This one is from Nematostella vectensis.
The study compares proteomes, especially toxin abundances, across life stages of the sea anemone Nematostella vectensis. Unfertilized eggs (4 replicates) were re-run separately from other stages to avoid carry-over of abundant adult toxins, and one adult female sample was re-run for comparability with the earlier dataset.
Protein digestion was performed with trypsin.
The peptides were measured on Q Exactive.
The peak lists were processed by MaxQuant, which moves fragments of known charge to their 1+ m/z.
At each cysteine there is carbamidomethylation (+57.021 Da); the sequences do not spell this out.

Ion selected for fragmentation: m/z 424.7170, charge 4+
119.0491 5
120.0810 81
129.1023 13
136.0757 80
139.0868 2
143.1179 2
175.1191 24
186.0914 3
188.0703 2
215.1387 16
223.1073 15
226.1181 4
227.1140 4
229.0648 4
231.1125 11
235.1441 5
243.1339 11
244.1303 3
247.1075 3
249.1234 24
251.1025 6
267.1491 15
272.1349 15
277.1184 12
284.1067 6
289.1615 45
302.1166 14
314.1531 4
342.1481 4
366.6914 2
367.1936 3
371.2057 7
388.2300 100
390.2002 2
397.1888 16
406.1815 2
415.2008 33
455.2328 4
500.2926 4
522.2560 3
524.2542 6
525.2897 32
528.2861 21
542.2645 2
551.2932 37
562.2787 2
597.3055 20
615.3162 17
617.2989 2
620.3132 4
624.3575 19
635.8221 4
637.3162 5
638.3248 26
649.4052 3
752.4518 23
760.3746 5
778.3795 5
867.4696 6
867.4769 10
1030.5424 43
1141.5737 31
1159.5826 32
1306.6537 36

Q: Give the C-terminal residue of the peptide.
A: Arginine (R).

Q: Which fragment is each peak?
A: 175.1191 y1 +R, 388.2300 y3 +NV, 525.2897 y4 +H, 624.3575 y5 +V, 752.4518 y6 +K, 867.4769 y7 +D, 1030.5424 y8 +Y, 1159.5826 y9 +E, 1306.6537 y10 +F, 243.1339 b2 +IE, 390.2002 b3 +F, 371.2057 y3-NH3, 1141.5737 y9-H2O, 215.1387 a2, 244.1303 internal-DK, 249.1234 internal-EF-CO, 277.1184 internal-EF, 120.0810 immonium F, 136.0757 immonium Y

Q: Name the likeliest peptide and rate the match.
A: IEFFEYDKVHNVR (confidence 95%)

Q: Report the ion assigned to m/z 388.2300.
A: Peak m/z 388.2300 -> y3: the last 3 residues (NVR), charge 1+.

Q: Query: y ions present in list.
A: y1, y3, y4, y5, y6, y7, y8, y9 and y10.

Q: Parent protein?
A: Phosphomannomutase (NEMVEDRAFT_v1g159761, A7RKH5), residues 146 to 158.